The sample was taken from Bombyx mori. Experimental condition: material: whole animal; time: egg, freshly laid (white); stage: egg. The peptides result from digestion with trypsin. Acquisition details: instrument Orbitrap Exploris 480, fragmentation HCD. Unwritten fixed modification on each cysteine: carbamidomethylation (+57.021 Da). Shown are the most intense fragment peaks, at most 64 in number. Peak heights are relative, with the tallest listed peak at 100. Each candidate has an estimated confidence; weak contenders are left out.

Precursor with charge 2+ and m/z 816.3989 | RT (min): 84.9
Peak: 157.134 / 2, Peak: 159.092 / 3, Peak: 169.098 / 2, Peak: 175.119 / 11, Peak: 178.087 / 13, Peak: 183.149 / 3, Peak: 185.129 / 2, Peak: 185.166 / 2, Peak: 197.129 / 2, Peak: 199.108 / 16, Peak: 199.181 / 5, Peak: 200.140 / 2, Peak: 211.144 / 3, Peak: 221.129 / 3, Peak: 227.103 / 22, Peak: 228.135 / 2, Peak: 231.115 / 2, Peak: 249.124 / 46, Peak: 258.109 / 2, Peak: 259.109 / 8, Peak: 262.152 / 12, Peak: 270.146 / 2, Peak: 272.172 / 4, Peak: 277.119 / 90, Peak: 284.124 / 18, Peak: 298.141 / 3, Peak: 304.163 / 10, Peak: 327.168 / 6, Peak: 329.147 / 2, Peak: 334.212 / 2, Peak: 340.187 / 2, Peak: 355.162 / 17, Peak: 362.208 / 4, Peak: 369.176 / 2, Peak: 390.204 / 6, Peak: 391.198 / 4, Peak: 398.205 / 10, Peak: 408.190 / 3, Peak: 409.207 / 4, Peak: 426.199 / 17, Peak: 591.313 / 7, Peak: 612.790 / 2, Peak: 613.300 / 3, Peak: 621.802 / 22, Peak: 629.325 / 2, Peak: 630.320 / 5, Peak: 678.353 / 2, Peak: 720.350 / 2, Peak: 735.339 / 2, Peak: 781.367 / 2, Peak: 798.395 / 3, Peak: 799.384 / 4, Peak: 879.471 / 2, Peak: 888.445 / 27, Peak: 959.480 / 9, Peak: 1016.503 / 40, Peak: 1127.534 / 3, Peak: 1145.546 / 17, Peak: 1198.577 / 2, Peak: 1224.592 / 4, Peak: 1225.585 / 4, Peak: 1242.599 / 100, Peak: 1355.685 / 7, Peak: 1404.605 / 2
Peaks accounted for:
mz,ion
175.119,y1 +R
262.152,y2 +S
391.198,y3 +E
591.313,y5 +TV
720.350,y6 +E
409.207,y7^2 +P
888.445,y8 +A
959.480,y9 +A
1016.503,y10 +G
1145.546,y11 +E
1242.599,y12 +P
621.802,y12^2
1355.685,y13 +L
277.119,b2 +(+42.01)-YA
390.204,b3 +L
1127.534,y11-H2O
1224.592,y12-H2O
259.109,b2-H2O
178.087,a1
249.124,a2
362.208,a3
157.134,internal-AL-CO
169.098,internal-AP
183.149,internal-LP-CO
185.129,internal-AL
199.108,internal-PE-CO
211.144,internal-LP
227.103,internal-PE
258.109,internal-EGA
284.124,internal-PEG
298.141,internal-APE
329.147,internal-EGAA
340.187,internal-LPE
355.162,internal-PEGA
369.176,internal-AAPE
426.199,internal-PEGAA
1225.585,y12-H2O 13C
Assignment: (+42.01)-YALPEGAAPETVESR
Match confidence: fair, 80%